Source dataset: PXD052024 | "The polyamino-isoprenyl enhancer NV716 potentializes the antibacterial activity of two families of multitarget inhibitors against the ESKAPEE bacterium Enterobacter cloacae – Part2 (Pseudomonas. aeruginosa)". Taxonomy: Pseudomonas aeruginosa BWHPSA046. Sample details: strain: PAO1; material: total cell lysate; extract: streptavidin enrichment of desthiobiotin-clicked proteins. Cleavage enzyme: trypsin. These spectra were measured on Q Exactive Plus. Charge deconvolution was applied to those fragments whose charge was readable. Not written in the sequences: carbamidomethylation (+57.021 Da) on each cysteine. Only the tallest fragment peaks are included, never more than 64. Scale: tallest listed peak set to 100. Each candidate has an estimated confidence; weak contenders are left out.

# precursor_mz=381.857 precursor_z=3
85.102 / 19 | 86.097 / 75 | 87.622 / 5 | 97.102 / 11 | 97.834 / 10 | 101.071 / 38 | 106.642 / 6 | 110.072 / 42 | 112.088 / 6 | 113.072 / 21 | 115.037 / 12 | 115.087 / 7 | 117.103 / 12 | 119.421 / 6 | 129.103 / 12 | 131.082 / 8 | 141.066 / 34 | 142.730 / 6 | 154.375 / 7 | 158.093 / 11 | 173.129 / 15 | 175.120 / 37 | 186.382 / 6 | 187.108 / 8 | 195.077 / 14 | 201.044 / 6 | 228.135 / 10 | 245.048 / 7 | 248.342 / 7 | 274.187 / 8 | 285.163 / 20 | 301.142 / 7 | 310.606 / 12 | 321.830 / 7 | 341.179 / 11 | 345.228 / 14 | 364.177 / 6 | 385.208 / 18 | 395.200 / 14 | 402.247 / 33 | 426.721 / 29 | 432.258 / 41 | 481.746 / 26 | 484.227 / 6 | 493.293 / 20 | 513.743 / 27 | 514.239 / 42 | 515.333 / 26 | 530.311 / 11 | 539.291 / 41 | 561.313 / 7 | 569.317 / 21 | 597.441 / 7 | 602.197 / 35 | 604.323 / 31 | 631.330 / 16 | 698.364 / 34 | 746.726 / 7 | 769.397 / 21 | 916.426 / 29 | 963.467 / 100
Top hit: VQM[Oxidation]AEHSGLR
P(correct): 99%
Formula: C46H78N16O16S; Explained intensity: 41%; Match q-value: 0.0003; Observed mass: 1142.549 Da; Order not shown by the fragments: V1-Q2, G8-L9
Fragment matches:
175.120 y1 +R
345.228 y3 +GL
432.258 y4 +S
569.317 y5 +H
285.163 y5++
698.364 y6 +E
769.397 y7 +A
385.208 y7++
916.426 y8 +M[Oxidation]
228.135 b2 +VQ
158.093 y1-NH3
513.743 y9-H2O++
514.239 y9-NH3++
86.097 immonium L/I
101.071 immonium Q
110.072 immonium H
112.088 immonium R-NH3